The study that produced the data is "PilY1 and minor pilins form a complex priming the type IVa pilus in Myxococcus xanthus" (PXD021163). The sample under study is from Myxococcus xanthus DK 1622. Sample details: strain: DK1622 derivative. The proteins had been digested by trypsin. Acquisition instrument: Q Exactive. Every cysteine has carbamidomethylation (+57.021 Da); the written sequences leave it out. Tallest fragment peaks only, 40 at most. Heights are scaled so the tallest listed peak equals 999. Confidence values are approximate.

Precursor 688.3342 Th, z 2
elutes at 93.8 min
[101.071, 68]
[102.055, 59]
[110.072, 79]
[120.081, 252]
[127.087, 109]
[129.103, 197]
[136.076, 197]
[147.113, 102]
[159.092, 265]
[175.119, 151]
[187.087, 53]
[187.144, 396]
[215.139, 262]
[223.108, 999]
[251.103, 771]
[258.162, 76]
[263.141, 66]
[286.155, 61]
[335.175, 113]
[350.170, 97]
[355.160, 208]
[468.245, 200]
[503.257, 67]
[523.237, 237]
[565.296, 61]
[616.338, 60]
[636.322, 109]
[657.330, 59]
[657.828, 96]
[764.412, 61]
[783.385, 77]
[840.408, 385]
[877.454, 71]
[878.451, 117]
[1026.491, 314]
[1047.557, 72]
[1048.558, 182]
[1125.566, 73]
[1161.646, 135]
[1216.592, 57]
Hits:
1) SYVWGFIGMGMK (0.99)
Calculated monoisotopic mass: 1374.6465 Da | Matched intensity: 63% | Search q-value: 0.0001 | Measured neutral mass: 1374.654 Da | Stretches of unproven order: S1-Y2, G8-M9, G10-M11
Peak annotations:
- 147.113: y1
- 335.175: y3
- 523.237: y5
- 636.322: y6
- 783.385: y7
- 840.408: y8
- 1026.491: y9
- 1125.566: y10
- 251.103: b2
- 350.170: b3
- 129.103: y1-H2O
- 223.108: a2
- 258.162: int. VW-CO
- 263.141: int. YV
- 286.155: int. VW
- 120.081: imm. F
- 136.076: imm. Y
- 159.092: imm. W